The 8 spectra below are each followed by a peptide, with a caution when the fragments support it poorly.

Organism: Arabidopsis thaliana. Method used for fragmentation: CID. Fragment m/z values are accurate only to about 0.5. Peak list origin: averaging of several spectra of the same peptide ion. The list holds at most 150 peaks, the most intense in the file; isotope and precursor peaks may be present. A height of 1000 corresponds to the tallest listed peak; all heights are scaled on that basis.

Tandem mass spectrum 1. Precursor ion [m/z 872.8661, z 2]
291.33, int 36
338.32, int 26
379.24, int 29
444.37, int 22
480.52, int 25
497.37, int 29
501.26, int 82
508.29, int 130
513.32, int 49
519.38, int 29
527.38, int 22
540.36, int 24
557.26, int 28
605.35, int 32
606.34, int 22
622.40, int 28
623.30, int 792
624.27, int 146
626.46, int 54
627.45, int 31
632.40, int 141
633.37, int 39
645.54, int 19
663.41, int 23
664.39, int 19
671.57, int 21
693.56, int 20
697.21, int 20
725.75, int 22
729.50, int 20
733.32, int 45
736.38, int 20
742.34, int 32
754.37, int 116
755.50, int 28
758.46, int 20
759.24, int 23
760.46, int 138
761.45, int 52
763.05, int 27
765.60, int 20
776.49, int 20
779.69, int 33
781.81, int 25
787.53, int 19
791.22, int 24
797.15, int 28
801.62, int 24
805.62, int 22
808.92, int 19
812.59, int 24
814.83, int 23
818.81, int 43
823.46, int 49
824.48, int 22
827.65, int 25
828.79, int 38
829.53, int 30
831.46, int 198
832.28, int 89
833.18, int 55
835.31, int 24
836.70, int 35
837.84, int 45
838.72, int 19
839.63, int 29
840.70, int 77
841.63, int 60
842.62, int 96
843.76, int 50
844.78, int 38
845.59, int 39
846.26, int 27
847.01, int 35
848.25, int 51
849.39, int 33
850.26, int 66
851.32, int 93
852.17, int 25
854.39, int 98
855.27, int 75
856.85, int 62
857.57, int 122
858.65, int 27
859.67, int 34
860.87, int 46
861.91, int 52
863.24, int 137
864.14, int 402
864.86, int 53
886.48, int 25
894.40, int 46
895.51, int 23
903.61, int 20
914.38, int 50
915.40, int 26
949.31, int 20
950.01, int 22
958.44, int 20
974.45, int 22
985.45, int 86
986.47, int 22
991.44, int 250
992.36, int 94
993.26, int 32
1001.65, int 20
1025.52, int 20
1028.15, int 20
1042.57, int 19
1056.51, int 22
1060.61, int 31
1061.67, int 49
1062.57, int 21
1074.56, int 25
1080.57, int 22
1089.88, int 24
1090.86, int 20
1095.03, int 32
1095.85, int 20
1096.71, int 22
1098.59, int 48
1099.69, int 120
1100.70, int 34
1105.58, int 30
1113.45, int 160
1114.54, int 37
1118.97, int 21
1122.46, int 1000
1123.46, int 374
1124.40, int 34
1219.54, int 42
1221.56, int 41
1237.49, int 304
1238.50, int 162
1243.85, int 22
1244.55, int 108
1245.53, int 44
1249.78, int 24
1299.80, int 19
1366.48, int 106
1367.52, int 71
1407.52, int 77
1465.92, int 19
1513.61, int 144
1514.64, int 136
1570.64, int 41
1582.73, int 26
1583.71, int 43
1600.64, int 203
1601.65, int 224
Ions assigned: 338.32 -> y2, 501.26 -> y3, 632.40 -> y4, 760.46 -> y5, 831.46 -> y6, 991.44 -> y7, 1122.46 -> y8, 1237.49 -> y9, 1366.48 -> y10, 1513.61 -> y11, 379.24 -> b2, 508.29 -> b3, 623.30 -> b4, 754.37 -> b5, 914.38 -> b6, 985.45 -> b7, 1113.45 -> b8, 1244.55 -> b9, 1407.52 -> b10, 1570.64 -> b11, 742.34 -> y5-H2O, 974.45 -> y7-NH3, 1219.54 -> y9-H2O, 605.35 -> b4-H2O, 736.38 -> b5-H2O, 864.14 -> precursor-H2O^2+, 624.27 -> b4 isotope, 633.37 -> y4 isotope, 755.50 -> b5 isotope, 761.45 -> y5 isotope, 832.28 -> y6 isotope, 915.40 -> b6 isotope, 986.47 -> b7 isotope, 992.36 -> y7 isotope, 1114.54 -> b8 isotope, 1123.46 -> y8 isotope, 1238.50 -> y9 isotope, 1245.53 -> b9 isotope, 1367.52 -> y10 isotope, 1514.64 -> y11 isotope
Ranking:
* [iTRAQ4plex]-SFEDMC[Carbamidomethyl]AQMYYR 99%
Source protein: Pyruvate dehydrogenase E1 component subunit alpha-3, chloroplastic (PDH-E1 ALPHA, O24457)

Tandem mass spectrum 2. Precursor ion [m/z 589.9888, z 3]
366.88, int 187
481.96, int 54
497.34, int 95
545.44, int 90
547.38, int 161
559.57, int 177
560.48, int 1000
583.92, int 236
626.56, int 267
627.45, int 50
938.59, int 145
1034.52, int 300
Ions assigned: 366.88 -> y5^2+, 626.56 -> b10^2+, 547.38 -> b4-H2O, 560.48 -> b9-H2O^2+, 583.92 -> precursor-H2O^3+
Ranking:
* [iTRAQ4plex]-GYISPQFVTNPEK[iTRAQ4plex] 60%

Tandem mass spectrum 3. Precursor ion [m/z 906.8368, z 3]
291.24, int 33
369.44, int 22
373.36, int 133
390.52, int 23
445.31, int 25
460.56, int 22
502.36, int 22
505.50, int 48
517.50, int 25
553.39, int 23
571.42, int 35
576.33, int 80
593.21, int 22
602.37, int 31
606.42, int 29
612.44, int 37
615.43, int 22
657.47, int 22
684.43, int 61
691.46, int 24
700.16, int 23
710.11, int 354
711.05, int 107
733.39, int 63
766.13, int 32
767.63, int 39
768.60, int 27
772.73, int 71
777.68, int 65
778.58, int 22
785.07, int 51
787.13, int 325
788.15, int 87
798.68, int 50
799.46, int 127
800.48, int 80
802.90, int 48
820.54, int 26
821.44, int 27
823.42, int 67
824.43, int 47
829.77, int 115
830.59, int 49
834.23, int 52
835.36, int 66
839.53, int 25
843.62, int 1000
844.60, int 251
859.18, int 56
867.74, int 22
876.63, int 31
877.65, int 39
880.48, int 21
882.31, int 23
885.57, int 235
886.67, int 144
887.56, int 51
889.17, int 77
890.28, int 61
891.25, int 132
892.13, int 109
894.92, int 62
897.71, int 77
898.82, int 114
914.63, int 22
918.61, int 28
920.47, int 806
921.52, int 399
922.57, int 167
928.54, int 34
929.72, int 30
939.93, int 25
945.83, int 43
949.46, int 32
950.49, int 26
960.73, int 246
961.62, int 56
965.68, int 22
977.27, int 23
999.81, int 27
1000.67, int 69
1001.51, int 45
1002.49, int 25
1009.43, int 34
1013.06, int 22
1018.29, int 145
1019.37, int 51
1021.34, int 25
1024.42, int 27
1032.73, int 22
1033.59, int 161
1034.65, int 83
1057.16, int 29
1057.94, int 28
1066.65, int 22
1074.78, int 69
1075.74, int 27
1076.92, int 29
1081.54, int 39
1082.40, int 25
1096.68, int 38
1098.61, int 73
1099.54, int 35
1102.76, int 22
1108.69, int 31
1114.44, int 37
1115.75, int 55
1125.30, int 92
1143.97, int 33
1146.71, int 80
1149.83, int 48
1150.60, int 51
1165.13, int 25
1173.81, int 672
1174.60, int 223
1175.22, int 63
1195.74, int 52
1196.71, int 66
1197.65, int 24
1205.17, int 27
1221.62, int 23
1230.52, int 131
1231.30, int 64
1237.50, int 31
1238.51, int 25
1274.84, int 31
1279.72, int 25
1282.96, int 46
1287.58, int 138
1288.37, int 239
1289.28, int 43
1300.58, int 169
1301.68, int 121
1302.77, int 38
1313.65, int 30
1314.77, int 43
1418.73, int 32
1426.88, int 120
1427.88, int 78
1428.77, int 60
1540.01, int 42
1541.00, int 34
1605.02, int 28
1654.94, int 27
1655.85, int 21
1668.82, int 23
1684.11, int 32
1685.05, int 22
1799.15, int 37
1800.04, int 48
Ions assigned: 291.24 -> y1, 606.42 -> y4, 823.42 -> y6, 920.47 -> y7, 1033.59 -> y8, 1146.71 -> y9, 710.11 -> y10^2+, 1605.02 -> y12, 960.73 -> y15^2+, 1018.29 -> y16^2+, 1125.30 -> y18^2+, 1173.81 -> y19^2+, 1230.52 -> y20^2+, 373.36 -> b2, 571.42 -> b4, 684.43 -> b5, 799.46 -> b6, 1300.58 -> b11, 787.13 -> b12^2+, 843.62 -> b13^2+, 891.25 -> b14-H2O^2+, 800.48 -> b6 isotope, 921.52 -> y7 isotope, 1034.65 -> y8 isotope, 1301.68 -> b11 isotope
Ranking:
* [iTRAQ4plex]-DLPTLDDSLADK[iTRAQ4plex]LLPGC[Carbamidomethyl]TTLK[iTRAQ4plex] 99%
Source protein: Trigger factor-like protein TIG, Chloroplastic (TIG, Q8S9L5)

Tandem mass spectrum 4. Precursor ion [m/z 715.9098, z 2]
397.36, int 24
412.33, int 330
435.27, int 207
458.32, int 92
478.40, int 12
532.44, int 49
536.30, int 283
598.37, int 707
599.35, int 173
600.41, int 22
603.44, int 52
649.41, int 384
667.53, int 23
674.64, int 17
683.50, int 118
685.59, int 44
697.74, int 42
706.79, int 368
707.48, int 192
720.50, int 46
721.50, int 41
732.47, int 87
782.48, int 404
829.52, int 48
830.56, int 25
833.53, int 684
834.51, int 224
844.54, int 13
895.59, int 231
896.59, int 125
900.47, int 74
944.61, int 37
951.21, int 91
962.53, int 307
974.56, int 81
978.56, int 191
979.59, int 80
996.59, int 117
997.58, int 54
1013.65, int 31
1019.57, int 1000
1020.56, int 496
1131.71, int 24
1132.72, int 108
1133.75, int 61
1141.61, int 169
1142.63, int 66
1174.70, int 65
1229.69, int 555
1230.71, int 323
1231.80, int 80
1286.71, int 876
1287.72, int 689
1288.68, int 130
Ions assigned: 435.27 -> y3, 536.30 -> y4, 649.41 -> y5, 720.50 -> y6, 833.53 -> y7, 962.53 -> y8, 1019.57 -> y9, 1132.72 -> y10, 1229.69 -> y11, 412.33 -> b3, 598.37 -> b5, 782.48 -> b7, 895.59 -> b8, 996.59 -> b9, 944.61 -> y8-H2O, 978.56 -> b9-H2O, 1141.61 -> b10-H2O, 683.50 -> a6, 1131.71 -> a10, 706.79 -> precursor-H2O^2+, 599.35 -> b5 isotope, 834.51 -> y7 isotope, 896.59 -> b8 isotope, 979.59 -> b9-H2O isotope, 997.58 -> b9 isotope, 1020.56 -> y9 isotope, 1133.75 -> y10 isotope, 1142.63 -> b10-H2O isotope, 1230.71 -> y11 isotope
Ranking:
* [iTRAQ4plex]-GPLGELALTYPR 99%
Source protein: Large ribosomal subunit protein uL6c (RPL6, O23049)

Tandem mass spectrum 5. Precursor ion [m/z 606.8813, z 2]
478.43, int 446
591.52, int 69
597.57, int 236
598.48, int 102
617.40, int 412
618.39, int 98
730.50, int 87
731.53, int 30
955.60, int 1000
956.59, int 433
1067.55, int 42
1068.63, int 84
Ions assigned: 617.40 -> y5, 730.50 -> y6, 955.60 -> y8, 478.43 -> y8^2+, 597.57 -> precursor-H2O^2+, 618.39 -> y5 isotope, 731.53 -> y6 isotope, 956.59 -> y8 isotope
Ranking:
* [iTRAQ4plex]-IPQLPASAK[iTRAQ4plex] 90%
Source protein: Protein TIC 55, chloroplastic (TIC55, Q9SK50)

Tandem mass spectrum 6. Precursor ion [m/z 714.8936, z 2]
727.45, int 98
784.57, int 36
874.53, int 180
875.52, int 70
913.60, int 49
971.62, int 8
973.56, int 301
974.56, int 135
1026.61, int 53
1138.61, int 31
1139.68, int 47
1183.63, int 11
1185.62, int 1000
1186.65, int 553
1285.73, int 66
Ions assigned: 727.45 -> y4, 874.53 -> y5, 973.56 -> y6, 1185.62 -> y8, 1138.61 -> b8, 875.52 -> y5 isotope, 974.56 -> y6 isotope, 1186.65 -> y8 isotope
Ranking:
* [iTRAQ4plex]-VPDVFYC[Carbamidomethyl]LK[iTRAQ4plex] 99%

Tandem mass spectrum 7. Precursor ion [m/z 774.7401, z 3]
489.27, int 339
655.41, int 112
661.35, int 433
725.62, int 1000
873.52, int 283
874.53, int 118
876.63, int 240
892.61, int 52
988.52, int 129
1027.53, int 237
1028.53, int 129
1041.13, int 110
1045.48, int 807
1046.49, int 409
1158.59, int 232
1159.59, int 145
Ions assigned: 489.27 -> y4, 661.35 -> y6, 873.52 -> y8, 988.52 -> y9, 1045.48 -> y10, 1158.59 -> y11, 876.63 -> y16^2+, 1027.53 -> b8, 725.62 -> b12^2+, 655.41 -> b5-NH3, 874.53 -> y8 isotope, 1028.53 -> b8 isotope, 1046.49 -> y10 isotope, 1159.59 -> y11 isotope
Ranking:
* [iTRAQ4plex]-VEVVTPEEHLGDVIGDLNSR 90%
Source protein: Elongation factor G, chloroplastic (CPEFG, Q9SI75)

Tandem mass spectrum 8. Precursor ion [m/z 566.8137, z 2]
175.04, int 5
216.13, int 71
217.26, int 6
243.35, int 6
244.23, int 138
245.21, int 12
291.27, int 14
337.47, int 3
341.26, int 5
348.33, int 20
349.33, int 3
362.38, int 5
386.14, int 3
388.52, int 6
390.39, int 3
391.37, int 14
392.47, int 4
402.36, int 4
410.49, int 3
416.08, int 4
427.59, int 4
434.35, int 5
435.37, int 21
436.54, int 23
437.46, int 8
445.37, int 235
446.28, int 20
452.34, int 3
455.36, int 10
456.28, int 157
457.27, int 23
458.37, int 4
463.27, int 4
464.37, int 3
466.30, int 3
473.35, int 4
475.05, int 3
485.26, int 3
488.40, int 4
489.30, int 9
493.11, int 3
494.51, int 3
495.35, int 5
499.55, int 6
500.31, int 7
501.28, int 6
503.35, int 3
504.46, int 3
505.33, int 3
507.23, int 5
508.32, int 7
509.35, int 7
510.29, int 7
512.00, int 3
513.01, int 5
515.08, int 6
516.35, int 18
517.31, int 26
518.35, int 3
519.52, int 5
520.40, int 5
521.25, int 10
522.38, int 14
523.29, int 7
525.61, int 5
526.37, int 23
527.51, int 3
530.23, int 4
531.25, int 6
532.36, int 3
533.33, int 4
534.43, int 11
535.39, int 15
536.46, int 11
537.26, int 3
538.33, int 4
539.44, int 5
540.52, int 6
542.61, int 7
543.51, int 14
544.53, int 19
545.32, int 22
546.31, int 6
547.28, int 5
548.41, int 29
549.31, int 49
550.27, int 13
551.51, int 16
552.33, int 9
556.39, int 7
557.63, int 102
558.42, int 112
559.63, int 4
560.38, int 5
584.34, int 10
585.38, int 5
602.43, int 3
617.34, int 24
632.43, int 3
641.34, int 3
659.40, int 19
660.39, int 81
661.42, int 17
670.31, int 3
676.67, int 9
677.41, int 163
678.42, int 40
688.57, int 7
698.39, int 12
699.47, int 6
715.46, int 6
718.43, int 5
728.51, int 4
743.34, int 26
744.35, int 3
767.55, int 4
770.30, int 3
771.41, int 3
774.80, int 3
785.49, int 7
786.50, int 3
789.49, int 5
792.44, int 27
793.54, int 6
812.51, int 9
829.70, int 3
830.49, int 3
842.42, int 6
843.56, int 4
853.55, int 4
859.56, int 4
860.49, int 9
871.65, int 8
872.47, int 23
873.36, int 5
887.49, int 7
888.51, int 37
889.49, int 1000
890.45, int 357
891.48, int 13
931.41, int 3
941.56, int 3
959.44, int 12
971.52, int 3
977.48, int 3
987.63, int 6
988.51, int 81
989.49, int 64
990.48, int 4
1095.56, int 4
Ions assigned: 348.33 -> y2, 435.37 -> y3, 549.31 -> y4, 677.41 -> y5, 792.44 -> y6, 889.49 -> y7, 445.37 -> y7^2+, 244.23 -> b1, 456.28 -> b3, 660.39 -> y5-NH3, 872.47 -> y7-NH3, 216.13 -> a1, 557.63 -> precursor-H2O^2+, 457.27 -> b3 isotope, 550.27 -> y4 isotope, 661.42 -> y5-NH3 isotope, 678.42 -> y5 isotope, 793.54 -> y6 isotope, 873.36 -> y7-NH3 isotope, 890.45 -> y7 isotope
Ranking:
* [iTRAQ4plex]-VPDQNSGK[iTRAQ4plex] 99%
Source protein: Mitochondrial outer membrane protein porin 1 (VDAC1, Q9SRH5)